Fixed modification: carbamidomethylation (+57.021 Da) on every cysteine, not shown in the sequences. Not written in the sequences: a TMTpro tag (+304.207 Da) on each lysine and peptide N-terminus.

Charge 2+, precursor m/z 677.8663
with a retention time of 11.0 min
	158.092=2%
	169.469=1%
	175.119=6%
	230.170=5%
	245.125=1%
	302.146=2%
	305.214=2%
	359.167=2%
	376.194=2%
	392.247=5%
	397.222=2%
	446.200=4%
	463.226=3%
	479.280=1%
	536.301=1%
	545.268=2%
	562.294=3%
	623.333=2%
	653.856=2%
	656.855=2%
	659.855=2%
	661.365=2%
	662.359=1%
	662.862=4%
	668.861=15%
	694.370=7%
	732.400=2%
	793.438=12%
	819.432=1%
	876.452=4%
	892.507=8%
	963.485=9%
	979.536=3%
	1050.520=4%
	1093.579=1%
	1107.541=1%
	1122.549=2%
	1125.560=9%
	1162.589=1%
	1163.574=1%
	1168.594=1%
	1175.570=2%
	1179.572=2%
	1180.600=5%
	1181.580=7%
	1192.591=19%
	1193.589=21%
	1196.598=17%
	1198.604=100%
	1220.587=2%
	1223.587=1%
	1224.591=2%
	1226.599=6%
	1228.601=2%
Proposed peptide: SSGSAVVSGGSR (99%)
Modifications: only the fixed ones
Elemental formula: C48[13C]7H96N16[15N]2O21
Mass error: +0.6 ppm
Explained intensity: 31%
Bond coverage: 10 of 11
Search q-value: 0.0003
Specificity: one end was not made by the enzyme
Stretches of unproven order: none
Fragment matches: 175.119 y1, 376.194 y4, 463.226 y5, 562.294 y6, 661.365 y7, 732.400 y8, 819.432 y9, 876.452 y10, 963.485 y11, 392.247 b1, 479.280 b2, 536.301 b3, 623.333 b4, 694.370 b5, 793.438 b6, 892.507 b7, 979.536 b8, 1093.579 b10, 158.092 y1-NH3, 245.125 y2-NH3, 302.146 y3-NH3, 359.167 y4-NH3, 446.200 y5-NH3, 545.268 y6-NH3, 668.861 p-H2O++, 305.214 tag ion

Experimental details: The sample derives from Mus musculus. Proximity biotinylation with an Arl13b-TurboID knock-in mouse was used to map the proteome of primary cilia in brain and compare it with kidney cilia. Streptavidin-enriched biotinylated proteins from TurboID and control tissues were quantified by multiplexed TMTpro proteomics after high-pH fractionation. Conditions of this sample: extract: streptavidin-enriched biotinylated proteins; fraction: fraction 5. Protein digestion was performed with trypsin. Fragmentation technique: HCD.